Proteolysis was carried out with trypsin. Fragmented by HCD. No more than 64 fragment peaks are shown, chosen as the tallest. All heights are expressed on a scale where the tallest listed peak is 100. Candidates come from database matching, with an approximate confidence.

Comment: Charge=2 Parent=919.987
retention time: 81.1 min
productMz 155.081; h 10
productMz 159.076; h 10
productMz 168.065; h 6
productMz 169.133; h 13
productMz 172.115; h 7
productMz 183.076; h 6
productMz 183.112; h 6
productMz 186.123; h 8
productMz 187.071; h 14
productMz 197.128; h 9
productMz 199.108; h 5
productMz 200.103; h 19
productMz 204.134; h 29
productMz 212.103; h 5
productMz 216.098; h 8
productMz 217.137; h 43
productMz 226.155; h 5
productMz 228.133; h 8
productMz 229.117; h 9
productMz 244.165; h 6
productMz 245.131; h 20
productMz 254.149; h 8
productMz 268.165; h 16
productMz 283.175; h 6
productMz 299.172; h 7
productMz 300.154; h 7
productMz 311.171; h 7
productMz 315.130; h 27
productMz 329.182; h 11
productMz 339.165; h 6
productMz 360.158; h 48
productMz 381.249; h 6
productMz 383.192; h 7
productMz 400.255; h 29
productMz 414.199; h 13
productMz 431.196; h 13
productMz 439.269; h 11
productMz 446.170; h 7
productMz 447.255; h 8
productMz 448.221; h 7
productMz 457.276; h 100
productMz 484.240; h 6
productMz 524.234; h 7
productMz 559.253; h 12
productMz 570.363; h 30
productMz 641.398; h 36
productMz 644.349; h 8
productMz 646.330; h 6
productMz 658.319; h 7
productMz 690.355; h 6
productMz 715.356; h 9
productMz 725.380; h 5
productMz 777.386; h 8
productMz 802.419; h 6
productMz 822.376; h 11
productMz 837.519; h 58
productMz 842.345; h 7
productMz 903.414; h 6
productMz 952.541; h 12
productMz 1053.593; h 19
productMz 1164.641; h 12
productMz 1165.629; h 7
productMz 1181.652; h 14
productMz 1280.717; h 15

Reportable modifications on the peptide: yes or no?
The answer is no.

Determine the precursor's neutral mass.
Mass (neutral) 1837.959 Da, computed as (m/z − 1.00728) × 2.

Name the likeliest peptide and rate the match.
1. MLDAQVQTDPVAIGPVGK	99%

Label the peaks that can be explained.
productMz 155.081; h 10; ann internal-GP
productMz 159.076; h 10; ann internal-DA-CO
productMz 168.065; h 6; ann ?
productMz 169.133; h 13; ann internal-PV-CO
productMz 172.115; h 7; ann ?
productMz 183.076; h 6; ann ?
productMz 183.112; h 6; ann ?
productMz 186.123; h 8; ann y2-H2O
productMz 187.071; h 14; ann internal-DA
productMz 197.128; h 9; ann internal-PV
productMz 199.108; h 5; ann ?
productMz 200.103; h 19; ann internal-AQ
productMz 204.134; h 29; ann y2
productMz 212.103; h 5; ann ?
productMz 216.098; h 8; ann ?
productMz 217.137; h 43; ann a2
productMz 226.155; h 5; ann ?
productMz 228.133; h 8; ann internal-QV
productMz 229.117; h 9; ann internal-LD
productMz 244.165; h 6; ann ?
productMz 245.131; h 20; ann b2
productMz 254.149; h 8; ann internal-GPV
productMz 268.165; h 16; ann internal-PVA
productMz 283.175; h 6; ann ?
productMz 299.172; h 7; ann internal-AQV
productMz 300.154; h 7; ann internal-LDA
productMz 311.171; h 7; ann internal-GPVG
productMz 315.130; h 27; ann internal-DAQ
productMz 329.182; h 11; ann internal-VQT
productMz 339.165; h 6; ann ?
productMz 360.158; h 48; ann b3
productMz 381.249; h 6; ann internal-PVAI
productMz 383.192; h 7; ann internal-DPVA
productMz 400.255; h 29; ann y4
productMz 414.199; h 13; ann internal-DAQV
productMz 431.196; h 13; ann b4
productMz 439.269; h 11; ann ?
productMz 446.170; h 7; ann ?
productMz 447.255; h 8; ann ?
productMz 448.221; h 7; ann ?
productMz 457.276; h 100; ann y5
productMz 484.240; h 6; ann ?
productMz 524.234; h 7; ann ?
productMz 559.253; h 12; ann b5
productMz 570.363; h 30; ann y6
productMz 641.398; h 36; ann y7
productMz 644.349; h 8; ann ?
productMz 646.330; h 6; ann ?
productMz 658.319; h 7; ann b6
productMz 690.355; h 6; ann ?
productMz 715.356; h 9; ann ?
productMz 725.380; h 5; ann ?
productMz 777.386; h 8; ann ?
productMz 802.419; h 6; ann ?
productMz 822.376; h 11; ann ?
productMz 837.519; h 58; ann y9
productMz 842.345; h 7; ann ?
productMz 903.414; h 6; ann ?
productMz 952.541; h 12; ann y10
productMz 1053.593; h 19; ann y11
productMz 1164.641; h 12; ann ?
productMz 1165.629; h 7; ann ?
productMz 1181.652; h 14; ann y12
productMz 1280.717; h 15; ann y13

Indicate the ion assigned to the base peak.
The peak at m/z 457.276 is assigned to y5, which represents the last 5 residues (GPVGK), charge 1+.

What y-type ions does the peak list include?
y2, y4, y5, y6, y7, y9, y10, y11, y12 and y13.

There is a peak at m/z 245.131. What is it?
Identity of m/z 245.131: b2 - the first 2 residues (ML), charge 1+.